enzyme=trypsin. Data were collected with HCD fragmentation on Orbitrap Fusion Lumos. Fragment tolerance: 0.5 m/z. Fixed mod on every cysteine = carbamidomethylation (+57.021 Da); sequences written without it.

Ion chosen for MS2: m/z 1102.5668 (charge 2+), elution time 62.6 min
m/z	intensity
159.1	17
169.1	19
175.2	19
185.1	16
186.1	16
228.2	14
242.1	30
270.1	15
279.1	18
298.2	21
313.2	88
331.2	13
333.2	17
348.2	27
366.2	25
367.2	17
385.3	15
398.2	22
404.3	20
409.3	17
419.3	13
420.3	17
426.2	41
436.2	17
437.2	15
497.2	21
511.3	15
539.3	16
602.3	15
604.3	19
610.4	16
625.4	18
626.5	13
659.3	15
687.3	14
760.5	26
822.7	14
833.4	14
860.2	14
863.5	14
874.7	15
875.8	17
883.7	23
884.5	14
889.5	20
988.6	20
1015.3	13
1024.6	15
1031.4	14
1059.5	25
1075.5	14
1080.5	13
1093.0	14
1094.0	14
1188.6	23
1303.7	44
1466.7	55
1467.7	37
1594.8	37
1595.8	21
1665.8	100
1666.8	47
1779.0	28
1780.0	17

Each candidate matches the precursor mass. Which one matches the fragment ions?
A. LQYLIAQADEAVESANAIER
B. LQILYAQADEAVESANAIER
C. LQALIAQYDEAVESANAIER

C
The b and y ions that match come to 10 for A, 10 for B and 18 for C.

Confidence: near certain, 99%
What each peak is: {"175.2": "y1", "242.1": "b2", "313.2": "b3", "409.3": "b4-NH3", "426.2": "b4", "511.3": "a5", "539.3": "b5", "602.3": "y5", "610.4": "b6", "760.5": "y7", "833.4": "y15 2+", "883.7": "b8-H2O", "889.5": "y8", "988.6": "y9", "1059.5": "y10", "1188.6": "y11", "1303.7": "y12", "1466.7": "y13", "1467.7": "y13 isotope", "1594.8": "y14", "1595.8": "y14 isotope", "1665.8": "y15", "1666.8": "y15 isotope", "1779.0": "y16", "1780.0": "y16 isotope"}